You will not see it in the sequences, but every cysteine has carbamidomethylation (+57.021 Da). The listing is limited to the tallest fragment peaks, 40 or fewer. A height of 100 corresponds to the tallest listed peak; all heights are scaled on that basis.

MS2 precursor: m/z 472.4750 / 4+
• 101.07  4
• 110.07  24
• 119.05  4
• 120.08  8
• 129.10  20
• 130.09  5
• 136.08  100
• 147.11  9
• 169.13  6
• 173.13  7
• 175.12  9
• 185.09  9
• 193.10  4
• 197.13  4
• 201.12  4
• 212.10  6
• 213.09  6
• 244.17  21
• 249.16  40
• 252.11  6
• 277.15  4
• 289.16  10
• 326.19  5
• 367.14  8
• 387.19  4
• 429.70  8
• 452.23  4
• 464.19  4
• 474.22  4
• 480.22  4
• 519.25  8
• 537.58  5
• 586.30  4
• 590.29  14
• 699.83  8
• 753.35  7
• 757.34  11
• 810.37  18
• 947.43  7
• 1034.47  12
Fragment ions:
- H immonium, 110.07
- Y immonium, 136.08
- int. LS-CO, 173.13
- y1, 175.12
- int. PD-CO, 185.09
- int. LS, 201.12
- int. PD, 213.09
- a2, 249.16
- int. GGH, 252.11
- b2, 277.15
- y2, 289.16
- int. DGGH, 367.14
- int. PDGGH, 464.19
- y8²⁺, 474.22
- y4, 519.25
- y15³⁺, 537.58
- y5, 590.29
- y13²⁺, 699.83
- y6, 753.35
- y14²⁺, 757.34
- y7, 810.37
- y8, 947.43
- y9, 1034.47
Matches:
- YLPDGGHLSHGYATENR (firm)
Mods: none; Molecular formula: C82H119N25O27; Calculated mass: 1885.8707 Da; Precursor mass error: +0.1 ppm; Matched intensity: 73%; Bonds covered: 11 of 16; Protein match: Serine hydroxymethyltransferase, cytosolic (SHM2, P37291); Protein positions: 133-149; Precursor neutral mass: 1885.871 Da; Peptide ends: one end was not made by the enzyme; Residues the ladder does not order: Y1-L2, G5-L8, T14-E15

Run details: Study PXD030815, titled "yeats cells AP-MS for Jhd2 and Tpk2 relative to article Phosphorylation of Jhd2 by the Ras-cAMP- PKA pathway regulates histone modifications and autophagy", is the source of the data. The sample was sourced from Saccharomyces cerevisiae. Conditions of this sample: material: affinity-purified protein complexes from cell lysate; medium: YPD rich medium; time: grown to OD600 1.0; extract: anti-FLAG or IgG bead affinity purification, on-bead trypsin digest. Protease used: trypsin. The fragmentation method was HCD, and the measurements were made on Q Exactive HF.